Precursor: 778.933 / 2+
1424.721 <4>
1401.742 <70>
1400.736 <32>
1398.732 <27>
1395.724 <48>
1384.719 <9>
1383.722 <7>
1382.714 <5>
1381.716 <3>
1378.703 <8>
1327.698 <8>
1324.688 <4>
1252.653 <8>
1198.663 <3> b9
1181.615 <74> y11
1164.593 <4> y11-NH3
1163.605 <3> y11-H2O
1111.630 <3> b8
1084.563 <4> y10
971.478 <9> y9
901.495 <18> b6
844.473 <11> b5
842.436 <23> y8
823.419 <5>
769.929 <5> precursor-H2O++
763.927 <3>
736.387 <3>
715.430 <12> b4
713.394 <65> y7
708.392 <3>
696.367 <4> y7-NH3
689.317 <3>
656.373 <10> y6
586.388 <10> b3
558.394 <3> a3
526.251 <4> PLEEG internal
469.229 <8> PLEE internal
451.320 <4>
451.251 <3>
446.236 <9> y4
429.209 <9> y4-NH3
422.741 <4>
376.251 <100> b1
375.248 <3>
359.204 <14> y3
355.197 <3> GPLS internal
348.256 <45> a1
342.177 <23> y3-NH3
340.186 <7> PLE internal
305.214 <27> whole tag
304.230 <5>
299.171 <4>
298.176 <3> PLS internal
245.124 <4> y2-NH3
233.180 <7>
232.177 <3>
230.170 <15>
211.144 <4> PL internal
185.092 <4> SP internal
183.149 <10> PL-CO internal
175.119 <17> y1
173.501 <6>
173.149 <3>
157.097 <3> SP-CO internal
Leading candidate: [TMTpro]-APLEEGPLSPSR
Confidence: 0.99
Elemental formula: C62[13C]7H114N16[15N]2O22
Explained intensity: 64%
Bonds covered: 9 of 11
Protein: Raftlin family member 2 (Rftn2, A0ABK0LKZ9)
Residues: 440-451
Species: Rattus norvegicus
Precursor neutral mass: 1555.851 Da

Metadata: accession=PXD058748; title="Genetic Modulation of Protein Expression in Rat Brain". The sample originates from Rattus norvegicus. Experimental condition: material: whole brain. Enzymatic digestion was performed using trypsin. Instrument: Orbitrap Fusion; fragmentation: HCD.